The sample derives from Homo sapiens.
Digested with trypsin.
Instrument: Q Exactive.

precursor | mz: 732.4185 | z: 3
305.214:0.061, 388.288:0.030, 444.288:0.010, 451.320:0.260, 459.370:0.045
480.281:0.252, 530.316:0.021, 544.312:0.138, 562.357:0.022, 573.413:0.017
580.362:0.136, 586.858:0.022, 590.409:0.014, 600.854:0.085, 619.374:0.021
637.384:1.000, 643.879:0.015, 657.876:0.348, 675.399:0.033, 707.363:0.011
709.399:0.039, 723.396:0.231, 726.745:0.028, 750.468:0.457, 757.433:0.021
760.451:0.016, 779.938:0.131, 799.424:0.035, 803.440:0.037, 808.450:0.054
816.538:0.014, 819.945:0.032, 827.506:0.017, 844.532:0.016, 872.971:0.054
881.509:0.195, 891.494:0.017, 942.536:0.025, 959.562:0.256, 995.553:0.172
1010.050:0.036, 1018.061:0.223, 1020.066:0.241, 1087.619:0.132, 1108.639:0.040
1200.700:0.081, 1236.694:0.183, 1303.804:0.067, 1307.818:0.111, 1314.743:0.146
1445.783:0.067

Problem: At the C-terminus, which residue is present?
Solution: Residue: lysine (K).

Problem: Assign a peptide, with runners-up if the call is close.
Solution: (+304.21)-RGLNVDQLNMLGEK(+304.21) (99%)

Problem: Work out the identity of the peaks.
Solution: 451.32 = y1+ | 580.36 = y2+ | 637.38 = y3+ | 750.47 = y4+ | 881.51 = y5+ | 995.55 = y6+ | 1108.64 = y7+ | 1236.69 = y8+ | 844.53 = b5+ | 959.56 = b6+ | 480.28 = b6++ | 1087.62 = b7+ | 544.31 = b7++ | 1200.70 = b8+ | 600.85 = b8++ | 1314.74 = b9+ | 657.88 = b9++ | 1445.78 = b10+ | 723.40 = b10++ | 779.94 = b11++ | 808.45 = b12++ | 872.97 = b13++ | 562.36 = y2-H2O+ | 619.37 = y3-H2O+ | 827.51 = b5-NH3+ | 942.54 = b6-NH3+ | 816.54 = a5+ | 726.75 = precursor-NH3+++ | 305.21 = cleaved tag

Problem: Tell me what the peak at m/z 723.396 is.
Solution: m/z 723.396 is assigned as b10++, that is, the first 10 residues (RGLNVDQLNM), charge 2+.

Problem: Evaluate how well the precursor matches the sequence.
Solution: Theoretical m/z 732.4202; mass error -2.4 ppm.

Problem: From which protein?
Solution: Signal transducer and activator of transcription 1-alpha/beta (STAT1, P42224), residues 512 to 525.